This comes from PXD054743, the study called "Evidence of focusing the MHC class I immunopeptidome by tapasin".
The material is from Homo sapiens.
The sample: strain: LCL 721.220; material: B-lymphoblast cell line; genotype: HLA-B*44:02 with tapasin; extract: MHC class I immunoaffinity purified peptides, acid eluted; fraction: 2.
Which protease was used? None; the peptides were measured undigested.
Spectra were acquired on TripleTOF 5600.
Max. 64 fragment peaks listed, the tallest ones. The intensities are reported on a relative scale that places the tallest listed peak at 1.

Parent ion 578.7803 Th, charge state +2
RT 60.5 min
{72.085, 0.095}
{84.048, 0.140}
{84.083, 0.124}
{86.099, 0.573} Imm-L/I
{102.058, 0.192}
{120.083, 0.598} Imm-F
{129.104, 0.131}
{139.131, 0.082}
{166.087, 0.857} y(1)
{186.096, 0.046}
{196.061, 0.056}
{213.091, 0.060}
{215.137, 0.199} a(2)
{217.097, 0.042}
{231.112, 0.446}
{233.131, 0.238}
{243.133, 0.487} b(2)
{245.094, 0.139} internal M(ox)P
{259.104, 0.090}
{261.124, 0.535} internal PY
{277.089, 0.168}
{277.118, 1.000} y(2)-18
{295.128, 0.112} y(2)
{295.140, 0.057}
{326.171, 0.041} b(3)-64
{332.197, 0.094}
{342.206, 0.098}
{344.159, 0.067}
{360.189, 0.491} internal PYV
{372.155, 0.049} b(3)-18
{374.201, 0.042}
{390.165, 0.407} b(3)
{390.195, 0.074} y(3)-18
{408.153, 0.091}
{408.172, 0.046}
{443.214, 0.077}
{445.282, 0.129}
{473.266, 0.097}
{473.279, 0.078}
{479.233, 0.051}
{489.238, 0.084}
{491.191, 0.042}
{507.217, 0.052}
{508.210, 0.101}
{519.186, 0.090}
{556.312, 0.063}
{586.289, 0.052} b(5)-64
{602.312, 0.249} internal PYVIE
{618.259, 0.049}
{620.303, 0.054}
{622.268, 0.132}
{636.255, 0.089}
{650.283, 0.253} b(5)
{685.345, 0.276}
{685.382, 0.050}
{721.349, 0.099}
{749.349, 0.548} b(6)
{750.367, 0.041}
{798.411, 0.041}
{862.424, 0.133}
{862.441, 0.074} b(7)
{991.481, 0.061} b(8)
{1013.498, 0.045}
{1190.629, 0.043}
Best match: IEM(ox)PYVIEF - high, 99%
Monoisotopic mass: 1155.5522 Da; Bonds covered: 6 of 8; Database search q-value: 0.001; Species: Homo sapiens; Residues the ladder does not order: I1-E2, P4-Y5